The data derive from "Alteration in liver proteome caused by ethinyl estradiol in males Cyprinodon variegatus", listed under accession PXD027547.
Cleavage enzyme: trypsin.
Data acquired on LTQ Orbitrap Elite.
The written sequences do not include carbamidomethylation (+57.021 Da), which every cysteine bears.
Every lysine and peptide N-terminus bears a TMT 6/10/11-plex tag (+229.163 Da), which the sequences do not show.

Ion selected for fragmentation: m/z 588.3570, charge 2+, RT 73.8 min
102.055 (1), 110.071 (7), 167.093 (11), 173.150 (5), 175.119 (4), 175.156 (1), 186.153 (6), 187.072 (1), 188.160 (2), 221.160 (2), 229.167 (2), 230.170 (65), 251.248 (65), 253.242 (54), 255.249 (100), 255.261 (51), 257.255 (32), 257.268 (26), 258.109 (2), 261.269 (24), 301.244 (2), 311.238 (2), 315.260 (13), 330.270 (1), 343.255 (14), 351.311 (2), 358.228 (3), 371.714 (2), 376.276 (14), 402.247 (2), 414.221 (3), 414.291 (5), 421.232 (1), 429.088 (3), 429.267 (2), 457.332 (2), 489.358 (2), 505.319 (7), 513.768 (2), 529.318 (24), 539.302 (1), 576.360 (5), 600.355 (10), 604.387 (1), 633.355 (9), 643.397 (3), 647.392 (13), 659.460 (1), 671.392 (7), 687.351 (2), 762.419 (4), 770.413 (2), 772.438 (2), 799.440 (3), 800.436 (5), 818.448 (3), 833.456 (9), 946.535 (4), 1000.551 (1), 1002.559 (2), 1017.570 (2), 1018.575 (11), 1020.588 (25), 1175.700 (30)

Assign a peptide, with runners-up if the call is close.
LADAAEK
Conf.: confident

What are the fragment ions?
| m/z | ion |
|---|---|
| 102.055 | imm E |
| 230.170 | intact tag |
| 315.260 | a(1) |
| 343.255 | b(1) |
| 376.276 | y(1) |
| 414.291 | b(2) |
| 505.319 | y(2) |
| 529.318 | b(3) |
| 576.360 | y(3) |
| 600.355 | b(4) |
| 643.397 | a(5) |
| 647.392 | y(4) |
| 671.392 | b(5) |
| 762.419 | y(5) |
| 772.438 | a(6) |
| 800.436 | b(6) |
| 833.456 | y(6) |
| 1175.700 | p |

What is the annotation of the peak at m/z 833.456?
The peak at m/z 833.456 is assigned to y(6), which represents the last 6 residues (ADAAEK), charge 1+.

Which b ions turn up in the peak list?
b1, b2, b3, b4, b5 and b6.